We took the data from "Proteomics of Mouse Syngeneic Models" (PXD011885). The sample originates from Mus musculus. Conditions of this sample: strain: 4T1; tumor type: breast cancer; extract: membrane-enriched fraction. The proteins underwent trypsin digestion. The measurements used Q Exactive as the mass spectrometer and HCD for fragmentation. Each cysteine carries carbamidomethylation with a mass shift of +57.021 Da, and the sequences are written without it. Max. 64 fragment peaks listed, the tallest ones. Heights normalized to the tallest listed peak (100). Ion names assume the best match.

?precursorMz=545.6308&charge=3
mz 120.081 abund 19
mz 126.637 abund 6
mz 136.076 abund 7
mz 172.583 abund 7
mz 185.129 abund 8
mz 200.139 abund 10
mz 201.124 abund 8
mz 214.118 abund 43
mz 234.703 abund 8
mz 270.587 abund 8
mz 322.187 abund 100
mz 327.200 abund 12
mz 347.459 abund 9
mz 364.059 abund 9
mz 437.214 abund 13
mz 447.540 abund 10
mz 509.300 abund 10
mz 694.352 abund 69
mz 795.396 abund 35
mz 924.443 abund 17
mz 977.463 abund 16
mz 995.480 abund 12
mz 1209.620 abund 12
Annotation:
  120.081 imm F
  185.129 int(LA)
  201.124 int(VT)
  214.118 b2
  322.187 y2
  327.200 b3
  437.214 y3
  694.352 y6
  795.396 y7
  924.443 y8
  977.463 y9-H2O
  995.480 y9
  1209.620 y11
Rank 1: VNIVTLAETGSLDFR
Conf.: 0.99
Elemental formula: C72H119N19O24
Calculated monoisotopic mass: 1633.8675 Da
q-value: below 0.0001
From protein: Palmitoyltransferase ZDHHC13 (Zdhhc13, Q9CWU2)
Observed mass: 1633.871 Da
Residues the ladder does not order: V1-N2, T5-L6, G10-L12, F14-R15